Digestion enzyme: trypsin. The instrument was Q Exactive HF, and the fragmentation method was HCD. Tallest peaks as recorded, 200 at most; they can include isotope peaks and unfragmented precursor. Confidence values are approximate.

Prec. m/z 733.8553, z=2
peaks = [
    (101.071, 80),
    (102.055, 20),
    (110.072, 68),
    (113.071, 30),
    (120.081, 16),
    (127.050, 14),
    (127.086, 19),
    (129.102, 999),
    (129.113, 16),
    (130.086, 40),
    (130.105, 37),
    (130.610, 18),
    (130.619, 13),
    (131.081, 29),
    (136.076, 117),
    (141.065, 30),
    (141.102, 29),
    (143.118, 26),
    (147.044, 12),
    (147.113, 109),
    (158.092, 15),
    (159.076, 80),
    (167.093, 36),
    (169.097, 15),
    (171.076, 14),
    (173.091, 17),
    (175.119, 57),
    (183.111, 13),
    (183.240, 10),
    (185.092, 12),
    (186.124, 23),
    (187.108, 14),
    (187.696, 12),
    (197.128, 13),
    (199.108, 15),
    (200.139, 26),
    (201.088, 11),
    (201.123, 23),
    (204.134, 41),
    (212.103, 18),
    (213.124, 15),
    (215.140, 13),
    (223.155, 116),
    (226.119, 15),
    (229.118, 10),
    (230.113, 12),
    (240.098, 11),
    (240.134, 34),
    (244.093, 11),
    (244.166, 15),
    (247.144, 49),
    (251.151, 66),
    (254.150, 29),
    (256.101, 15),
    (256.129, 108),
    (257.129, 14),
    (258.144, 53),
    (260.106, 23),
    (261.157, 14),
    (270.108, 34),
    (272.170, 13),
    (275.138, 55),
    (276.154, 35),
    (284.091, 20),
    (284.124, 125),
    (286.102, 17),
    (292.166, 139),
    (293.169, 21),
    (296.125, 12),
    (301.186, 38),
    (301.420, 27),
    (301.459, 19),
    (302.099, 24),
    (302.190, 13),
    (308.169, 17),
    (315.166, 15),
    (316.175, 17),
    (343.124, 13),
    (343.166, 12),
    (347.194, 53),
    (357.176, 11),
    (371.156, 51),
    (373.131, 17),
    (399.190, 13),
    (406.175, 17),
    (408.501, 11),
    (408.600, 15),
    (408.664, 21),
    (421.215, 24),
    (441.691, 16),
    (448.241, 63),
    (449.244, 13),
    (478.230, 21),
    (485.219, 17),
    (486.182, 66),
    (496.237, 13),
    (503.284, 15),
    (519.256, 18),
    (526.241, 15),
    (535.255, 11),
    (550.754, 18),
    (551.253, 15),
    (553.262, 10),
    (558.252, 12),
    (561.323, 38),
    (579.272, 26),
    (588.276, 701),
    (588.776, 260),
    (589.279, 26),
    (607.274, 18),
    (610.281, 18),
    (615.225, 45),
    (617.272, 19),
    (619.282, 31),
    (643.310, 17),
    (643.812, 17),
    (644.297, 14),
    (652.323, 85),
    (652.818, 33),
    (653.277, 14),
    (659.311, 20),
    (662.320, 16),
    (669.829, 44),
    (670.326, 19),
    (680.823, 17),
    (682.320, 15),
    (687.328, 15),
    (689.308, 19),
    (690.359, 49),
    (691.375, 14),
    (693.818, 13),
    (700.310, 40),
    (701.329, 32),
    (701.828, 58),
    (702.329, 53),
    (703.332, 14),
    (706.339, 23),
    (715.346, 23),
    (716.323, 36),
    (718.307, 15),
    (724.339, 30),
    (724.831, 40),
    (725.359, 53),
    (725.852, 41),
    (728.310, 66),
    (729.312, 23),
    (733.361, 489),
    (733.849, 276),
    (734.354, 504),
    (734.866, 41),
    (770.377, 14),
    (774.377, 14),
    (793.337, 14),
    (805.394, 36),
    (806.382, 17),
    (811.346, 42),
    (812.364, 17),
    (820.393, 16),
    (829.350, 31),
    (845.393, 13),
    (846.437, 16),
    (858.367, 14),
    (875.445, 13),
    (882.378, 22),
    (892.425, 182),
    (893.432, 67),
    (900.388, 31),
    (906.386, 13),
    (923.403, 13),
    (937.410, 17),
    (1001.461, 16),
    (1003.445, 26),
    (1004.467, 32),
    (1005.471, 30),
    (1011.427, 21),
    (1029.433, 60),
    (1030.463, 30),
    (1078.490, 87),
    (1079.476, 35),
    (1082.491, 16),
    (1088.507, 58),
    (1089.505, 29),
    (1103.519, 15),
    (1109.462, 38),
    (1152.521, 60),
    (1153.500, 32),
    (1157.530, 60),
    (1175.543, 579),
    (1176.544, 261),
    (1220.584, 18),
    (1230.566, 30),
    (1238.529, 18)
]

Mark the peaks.
147.113: y1, 276.154: y2, 347.194: y3, 448.241: y4, 561.323: y5, 805.394: y7, 892.425: y8, 1078.490: y9, 1175.543: y10, 588.276: y10++, 652.323: y11++, 292.166: b2, 662.320: b5, 906.386: b7, 129.102: y1-H2O, 130.086: y1-NH3, 258.144: y2-H2O, 1157.530: y10-H2O, 579.272: y10-H2O++, 643.812: y11-NH3++, 275.138: b2-NH3, 558.252: b4-NH3, 1001.461: b8-H2O, 733.849: prec++, 371.156: int(PE[Carbamidomethyl]S), 486.182: int(PE[Carbamidomethyl]SD), 615.225: int(PE[Carbamidomethyl]SDE), 728.310: int(PE[Carbamidomethyl]SDEL), 102.055: imm(E), 136.076: imm(Y), 130.105: y1-H2O M+1, 293.169: b2 M+1, 449.244: y4 M+1, 588.776: y10++ M+1, 589.279: y10++ M+2, 729.312: int(PE[Carbamidomethyl]SDEL) M+1, 893.432: y8 M+1, 1176.544: y10 M+1

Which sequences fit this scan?
YKPE[Carbamidomethyl]SDELTAEK
Reliability: good, 90%

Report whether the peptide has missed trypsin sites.
No site was missed.

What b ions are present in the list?
b2, b5 and b7.

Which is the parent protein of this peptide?
Protein disulfide-isomerase (P4HB, A0A9L0RNA6), residues 361 to 372.

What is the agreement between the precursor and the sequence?
We calculate m/z 733.8541, so the error is +1.6 ppm.